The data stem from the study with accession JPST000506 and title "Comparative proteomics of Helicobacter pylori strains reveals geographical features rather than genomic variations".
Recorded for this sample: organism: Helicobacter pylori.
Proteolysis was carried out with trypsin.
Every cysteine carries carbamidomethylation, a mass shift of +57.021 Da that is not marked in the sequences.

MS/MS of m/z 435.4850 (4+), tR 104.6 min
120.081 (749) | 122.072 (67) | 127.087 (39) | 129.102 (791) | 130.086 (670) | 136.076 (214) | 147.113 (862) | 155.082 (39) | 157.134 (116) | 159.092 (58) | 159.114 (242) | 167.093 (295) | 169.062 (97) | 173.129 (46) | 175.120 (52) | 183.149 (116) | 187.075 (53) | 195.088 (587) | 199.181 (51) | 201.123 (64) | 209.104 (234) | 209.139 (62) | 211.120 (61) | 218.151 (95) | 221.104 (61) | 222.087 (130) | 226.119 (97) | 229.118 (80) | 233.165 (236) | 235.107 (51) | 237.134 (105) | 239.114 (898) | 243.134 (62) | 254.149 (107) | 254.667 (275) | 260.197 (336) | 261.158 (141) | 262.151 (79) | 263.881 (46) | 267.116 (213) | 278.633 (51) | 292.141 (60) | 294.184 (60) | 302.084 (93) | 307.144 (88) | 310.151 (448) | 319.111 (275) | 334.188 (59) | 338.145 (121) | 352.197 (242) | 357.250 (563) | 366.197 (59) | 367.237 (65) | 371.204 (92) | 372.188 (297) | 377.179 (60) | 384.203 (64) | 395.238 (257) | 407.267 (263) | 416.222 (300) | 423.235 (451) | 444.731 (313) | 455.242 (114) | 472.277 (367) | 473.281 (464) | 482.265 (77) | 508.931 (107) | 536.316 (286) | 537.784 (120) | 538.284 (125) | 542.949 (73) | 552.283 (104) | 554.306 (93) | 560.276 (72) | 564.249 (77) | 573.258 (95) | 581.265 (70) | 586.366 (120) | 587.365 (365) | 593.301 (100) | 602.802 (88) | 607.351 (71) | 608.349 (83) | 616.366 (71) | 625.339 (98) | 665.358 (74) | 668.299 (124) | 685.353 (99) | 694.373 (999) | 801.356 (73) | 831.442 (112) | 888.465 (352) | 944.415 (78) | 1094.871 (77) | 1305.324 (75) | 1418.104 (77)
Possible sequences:
- ITHALESVGHSAEFLK (firm)
Mods: none
Elemental formula: C78H123N21O24
Theoretical neutral mass: 1737.9050 Da
Precursor error: +3.4 ppm
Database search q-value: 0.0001
Order taken from the database: I1-T2, S7-V8, A12-E13
Explained peaks: y1 (147.113) | y2 (260.197) | y3 (407.267) | y5 (607.351) | y6 (694.373) | y7 (831.442) | y7 2+ (416.222) | y8 (888.465) | y8 2+ (444.731) | y10 2+ (537.784) | y14 3+ (508.931) | b3 (352.197) | b4 (423.235) | b5 (536.316) | b6 (665.358) | y1-H2O (129.102) | y1-NH3 (130.086) | y13-H2O 2+ (685.353) | b3-H2O (334.188) | b12-H2O 2+ (593.301) | a4 (395.238) | int THA-H2O (292.141) | int THA (310.151) | imm. F (120.081) | y10 2+ isotope (538.284)